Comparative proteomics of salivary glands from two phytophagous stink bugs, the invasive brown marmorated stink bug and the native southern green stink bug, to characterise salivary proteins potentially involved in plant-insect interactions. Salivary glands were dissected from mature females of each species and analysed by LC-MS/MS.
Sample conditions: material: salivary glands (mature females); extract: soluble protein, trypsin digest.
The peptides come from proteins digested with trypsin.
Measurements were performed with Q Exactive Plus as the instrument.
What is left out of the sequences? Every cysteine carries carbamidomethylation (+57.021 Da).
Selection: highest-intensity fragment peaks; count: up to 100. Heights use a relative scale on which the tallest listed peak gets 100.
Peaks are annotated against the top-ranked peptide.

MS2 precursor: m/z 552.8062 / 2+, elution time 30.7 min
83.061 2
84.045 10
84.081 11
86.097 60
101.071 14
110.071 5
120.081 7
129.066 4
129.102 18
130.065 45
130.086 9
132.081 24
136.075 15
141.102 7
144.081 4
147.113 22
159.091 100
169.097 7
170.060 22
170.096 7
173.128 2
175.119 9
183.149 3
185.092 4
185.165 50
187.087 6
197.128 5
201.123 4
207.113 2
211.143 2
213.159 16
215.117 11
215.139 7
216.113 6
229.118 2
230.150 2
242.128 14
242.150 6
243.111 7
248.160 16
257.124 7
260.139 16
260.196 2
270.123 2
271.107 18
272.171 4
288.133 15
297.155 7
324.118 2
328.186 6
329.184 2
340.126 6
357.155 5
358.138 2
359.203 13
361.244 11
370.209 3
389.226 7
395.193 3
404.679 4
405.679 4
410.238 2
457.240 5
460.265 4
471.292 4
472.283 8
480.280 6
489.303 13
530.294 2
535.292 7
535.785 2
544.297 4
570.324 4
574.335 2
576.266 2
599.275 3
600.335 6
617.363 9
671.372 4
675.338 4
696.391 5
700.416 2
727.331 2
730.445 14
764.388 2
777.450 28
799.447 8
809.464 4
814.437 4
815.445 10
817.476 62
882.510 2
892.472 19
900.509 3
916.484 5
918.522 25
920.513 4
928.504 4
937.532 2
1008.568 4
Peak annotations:
m/z 147.11: y1 +K
m/z 248.16: y2 +T
m/z 361.24: y3 +L
m/z 489.30: y4 +Q
m/z 617.36: y5 +Q
m/z 730.45: y6 +L
m/z 817.48: y7 +S
m/z 918.52: y8 +T
m/z 288.13: b2 +WT
m/z 129.10: y1-H2O
m/z 130.09: y1-NH3
m/z 230.15: y2-H2O
m/z 471.29: y4-H2O
m/z 600.34: y5-NH3
m/z 900.51: y8-H2O
m/z 270.12: b2-H2O
m/z 357.16: b3-H2O
m/z 599.28: b5-NH3
m/z 260.14: a2
m/z 544.30: precursor-NH3^2+
m/z 173.13: SL-CO internal
m/z 197.13: LT-H2O internal
m/z 201.12: SL internal
m/z 215.14: LT internal
m/z 242.15: LQ internal
m/z 257.12: QQ internal
m/z 329.18: SLQ internal
m/z 370.21: LQQ internal
m/z 457.24: SLQQ internal
m/z 84.05: imm Q-NH3
m/z 84.08: imm K-NH3
m/z 86.10: imm L/I
m/z 101.07: imm Q
m/z 159.09: imm W
Possible identities:
1. WTSLQQLTK (99%)
Theoretical neutral mass: 1103.5975 Da
Precursor neutral mass: 1103.598 Da
Residues the ladder does not order: none